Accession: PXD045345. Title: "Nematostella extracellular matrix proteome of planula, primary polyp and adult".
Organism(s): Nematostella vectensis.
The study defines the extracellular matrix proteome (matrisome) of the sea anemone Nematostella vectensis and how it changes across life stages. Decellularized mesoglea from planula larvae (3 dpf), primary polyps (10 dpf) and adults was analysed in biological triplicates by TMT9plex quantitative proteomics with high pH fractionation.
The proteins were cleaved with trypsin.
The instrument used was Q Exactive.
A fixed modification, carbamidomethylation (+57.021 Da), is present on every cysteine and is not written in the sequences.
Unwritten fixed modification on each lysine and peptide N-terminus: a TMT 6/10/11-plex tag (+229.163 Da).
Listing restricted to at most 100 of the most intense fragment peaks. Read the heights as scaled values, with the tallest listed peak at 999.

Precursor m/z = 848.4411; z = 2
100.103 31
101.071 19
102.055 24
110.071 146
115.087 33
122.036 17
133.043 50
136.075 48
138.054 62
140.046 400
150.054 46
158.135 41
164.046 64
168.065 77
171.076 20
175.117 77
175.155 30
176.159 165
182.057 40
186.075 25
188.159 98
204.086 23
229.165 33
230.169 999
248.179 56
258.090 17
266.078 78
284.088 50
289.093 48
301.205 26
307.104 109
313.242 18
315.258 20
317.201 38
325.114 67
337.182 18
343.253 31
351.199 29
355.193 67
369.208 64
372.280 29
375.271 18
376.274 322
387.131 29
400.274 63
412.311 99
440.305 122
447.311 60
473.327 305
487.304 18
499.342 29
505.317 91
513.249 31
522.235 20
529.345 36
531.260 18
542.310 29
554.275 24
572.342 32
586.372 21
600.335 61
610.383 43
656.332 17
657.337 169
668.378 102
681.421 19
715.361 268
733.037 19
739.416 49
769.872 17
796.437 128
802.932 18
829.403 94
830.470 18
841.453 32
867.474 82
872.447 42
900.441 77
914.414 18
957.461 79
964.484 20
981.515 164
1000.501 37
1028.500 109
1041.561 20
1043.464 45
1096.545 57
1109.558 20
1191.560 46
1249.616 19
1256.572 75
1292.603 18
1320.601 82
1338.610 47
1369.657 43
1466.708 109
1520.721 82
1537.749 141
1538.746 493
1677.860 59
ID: PLCDNAGAYEK
Certainty: 0.99
Calculated mass: 1694.8704 Da
Bond coverage: 10 of 10
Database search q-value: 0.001
Source protein: Thyroglobulin type-1 domain-containing protein (NEMVEDRAFT_v1g6927, A7TCB6)
Neutral mass: 1694.868 Da
Residues the ladder does not order: none
Assignments:
tag ion	230.169
y1	376.274
b4	715.361
y7	981.515
y5	796.437
b2	440.305
b8	1028.500
y3	668.378
a2	412.311
b5	829.403
y2	505.317
y6	867.474
b10	1320.601
b7	957.461
b6	900.441
y9	1256.572
b3	600.335
y8	1096.545
imm(C(cam))	133.043
y4	739.416
imm(Y)	136.075
b9	1191.560
y10	1369.657
a6	872.447
a8	1000.501
a3	572.342
imm(E)	102.055
y7-NH3	964.484
y2-H2O	487.304
a10	1292.603